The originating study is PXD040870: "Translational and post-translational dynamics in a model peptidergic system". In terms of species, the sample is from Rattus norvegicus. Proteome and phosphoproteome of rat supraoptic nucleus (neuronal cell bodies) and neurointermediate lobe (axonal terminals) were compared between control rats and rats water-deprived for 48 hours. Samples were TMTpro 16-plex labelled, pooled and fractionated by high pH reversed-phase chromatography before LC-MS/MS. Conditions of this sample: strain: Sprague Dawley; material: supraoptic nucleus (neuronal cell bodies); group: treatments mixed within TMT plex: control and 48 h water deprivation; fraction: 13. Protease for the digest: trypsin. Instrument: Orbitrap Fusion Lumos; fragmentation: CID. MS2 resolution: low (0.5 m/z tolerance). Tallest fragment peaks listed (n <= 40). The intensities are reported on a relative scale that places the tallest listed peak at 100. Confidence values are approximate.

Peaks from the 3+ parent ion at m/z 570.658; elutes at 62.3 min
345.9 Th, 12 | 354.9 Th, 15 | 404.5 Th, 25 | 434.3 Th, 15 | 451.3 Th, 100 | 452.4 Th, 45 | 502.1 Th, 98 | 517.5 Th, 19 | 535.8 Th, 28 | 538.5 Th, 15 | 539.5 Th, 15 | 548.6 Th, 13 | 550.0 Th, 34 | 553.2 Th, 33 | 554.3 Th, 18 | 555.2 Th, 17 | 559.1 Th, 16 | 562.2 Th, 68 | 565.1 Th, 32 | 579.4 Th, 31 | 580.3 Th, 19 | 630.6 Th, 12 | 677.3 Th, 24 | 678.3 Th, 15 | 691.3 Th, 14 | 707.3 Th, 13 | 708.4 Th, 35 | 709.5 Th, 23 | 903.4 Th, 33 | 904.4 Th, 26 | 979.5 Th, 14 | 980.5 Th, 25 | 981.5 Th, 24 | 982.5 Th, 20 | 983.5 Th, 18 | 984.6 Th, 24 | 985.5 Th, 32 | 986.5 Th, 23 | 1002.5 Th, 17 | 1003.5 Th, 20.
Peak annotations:
354.9  y3^2+
404.5  y4^2+
434.3  y1-NH3
451.3  y1
502.1  b7^2+
517.5  y6^2+
579.4  y2
630.6  b9^2+
677.3  b4
708.4  y3
903.4  b6
984.6  b7-H2O
1002.5  b7
Peptide matches:
1. (tmtpro)-VASDPEVEQK(tmtpro) (prob. 99%)
Elemental formula: C62[13C]14H126N14[15N]4O25 | Share of listed intensity explained: 41% | Bond coverage: 5 of 9 | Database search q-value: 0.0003 | Neutral mass: 1708.952 Da | Stretches of unproven order: V1-D4, P5-E6